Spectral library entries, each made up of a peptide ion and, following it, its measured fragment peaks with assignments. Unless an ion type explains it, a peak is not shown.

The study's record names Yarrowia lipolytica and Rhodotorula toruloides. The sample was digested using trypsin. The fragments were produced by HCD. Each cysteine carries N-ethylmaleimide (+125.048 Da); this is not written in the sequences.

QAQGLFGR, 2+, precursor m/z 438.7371
moz:120.080; i:16; id:imm F
moz:158.092; i:3; id:y1-NH3
moz:172.107; i:12; id:a2
moz:175.118; i:12; id:y1
moz:182.091; i:21; id:b2-H2O
moz:183.075; i:10; id:b2-NH3
moz:200.102; i:9; id:b2
moz:215.113; i:3; id:y2-NH3
moz:232.139; i:21; id:y2
moz:310.150; i:5; id:b3-H2O
moz:311.134; i:23; id:b3-NH3
moz:362.178; i:4; id:y3-NH3
moz:368.155; i:23; id:b4-NH3
moz:379.208; i:44; id:y3
moz:429.732; i:100; id:prec-H2O++
moz:480.257; i:4; id:b5-H2O
moz:492.293; i:16; id:y4
moz:549.315; i:70; id:y5
moz:660.347; i:18; id:y6-NH3
moz:677.375; i:42; id:y6
moz:748.409; i:12; id:y7
Chance of being right: 99%

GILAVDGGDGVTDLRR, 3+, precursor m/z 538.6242
moz:143.117; i:25; id:a2
moz:157.132; i:7; id:int. LA-CO
moz:171.112; i:11; id:b2
moz:173.127; i:6; id:int. VT-CO
moz:175.118; i:5; id:y1
moz:185.127; i:8; id:int. LA
moz:199.180; i:2; id:int. IL-CO
moz:201.122; i:3; id:int. VT
moz:227.175; i:2; id:int. IL
moz:284.195; i:17; id:b3
moz:327.237; i:2; id:a4
moz:355.233; i:7; id:b4
moz:408.737; i:15; id:y7++
moz:426.307; i:2; id:a5
moz:444.302; i:5; id:y3
moz:454.304; i:2; id:b5
moz:481.923; i:2; id:y14+++
moz:494.760; i:2; id:y9++
moz:523.272; i:37; id:y10++
moz:532.619; i:6; id:prec-H2O+++
moz:571.779; i:2; id:y11-H2O++
moz:580.785; i:58; id:y11++
moz:621.314; i:3; id:y12-H2O++
moz:630.320; i:74; id:y12++
moz:656.831; i:2; id:y13-H2O++
moz:665.838; i:100; id:y13++
moz:722.380; i:71; id:y14++
moz:816.473; i:2; id:y7
Chance of being right: 99%

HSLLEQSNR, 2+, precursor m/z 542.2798
moz:110.070; i:40; id:imm H
moz:175.118; i:3; id:y1
moz:197.102; i:3; id:a2
moz:207.086; i:2; id:b2-H2O
moz:225.097; i:30; id:b2
moz:320.170; i:2; id:b3-H2O
moz:338.181; i:6; id:b3
moz:376.193; i:2; id:y3
moz:423.269; i:1; id:a4
moz:451.265; i:4; id:b4
moz:504.251; i:7; id:y4
moz:533.274; i:100; id:prec-H2O++
moz:580.307; i:3; id:b5
moz:633.293; i:13; id:y5
moz:708.366; i:1; id:b6
moz:746.377; i:21; id:y6
moz:859.460; i:42; id:y7
moz:909.440; i:1; id:b8
moz:928.481; i:3; id:y8-H2O
moz:946.492; i:56; id:y8
Chance of being right: 99%

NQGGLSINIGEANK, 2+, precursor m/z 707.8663
moz:129.101; i:8; id:y1-H2O
moz:147.111; i:10; id:y1
moz:201.122; i:6; id:int. LS
moz:225.097; i:5; id:b2-H2O
moz:226.081; i:28; id:b2-NH3
moz:243.107; i:42; id:b2
moz:244.129; i:5; id:y2-NH3
moz:261.155; i:7; id:y2
moz:300.128; i:9; id:b3
moz:315.167; i:5; id:y3-NH3
moz:332.191; i:11; id:y3
moz:340.126; i:7; id:b4-NH3
moz:357.151; i:12; id:b4
moz:453.204; i:5; id:b5-NH3
moz:461.236; i:7; id:y4
moz:518.255; i:34; id:y5
moz:631.341; i:11; id:y6
moz:641.835; i:6; id:y13-H2O++
moz:745.383; i:43; id:y7
moz:858.465; i:16; id:y8
moz:945.496; i:60; id:y9
moz:1058.580; i:14; id:y10
moz:1115.603; i:22; id:y11
moz:1172.619; i:100; id:y12
Chance of being right: 99%